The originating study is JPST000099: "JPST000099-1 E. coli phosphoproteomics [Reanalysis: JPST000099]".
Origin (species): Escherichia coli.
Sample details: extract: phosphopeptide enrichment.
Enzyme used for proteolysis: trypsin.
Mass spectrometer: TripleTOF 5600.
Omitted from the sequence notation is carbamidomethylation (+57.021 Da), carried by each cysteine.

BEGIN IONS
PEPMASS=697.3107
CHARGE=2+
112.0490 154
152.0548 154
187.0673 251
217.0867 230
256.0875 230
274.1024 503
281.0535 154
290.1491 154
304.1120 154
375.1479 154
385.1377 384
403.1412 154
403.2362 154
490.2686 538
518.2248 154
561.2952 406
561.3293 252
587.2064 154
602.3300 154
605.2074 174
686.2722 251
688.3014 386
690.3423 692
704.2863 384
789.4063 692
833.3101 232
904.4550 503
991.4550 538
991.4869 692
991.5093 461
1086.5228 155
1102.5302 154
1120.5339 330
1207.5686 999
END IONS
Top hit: DASESDVEASLDR
Probability: 99%
Lower-ranked matches: none
Mods: none
Chemical formula: C54H88N16O27
Precursor mass error: +4.6 ppm
Intensity explained: 60%
Protein match: Succinate dehydrogenase flavoprotein subunit (sdhA, P0AC43)
Location: 431-443
Neutral mass: 1392.607 Da
Residues the ladder does not order: D1-S3, D12-R13
What each peak is: 274.1024 [b3], 290.1491 [y2], 304.1120 [int(SES)], 385.1377 [b4-H2O], 403.1412 [b4], 403.2362 [y3], 490.2686 [y4], 561.2952 [y5], 605.2074 [b6], 686.2722 [b7-H2O], 688.3014 [precursor-H2O^2], 690.3423 [y6], 704.2863 [b7], 789.4063 [y7], 833.3101 [b8], 904.4550 [y8], 991.4550 [y9], 1120.5339 [y10]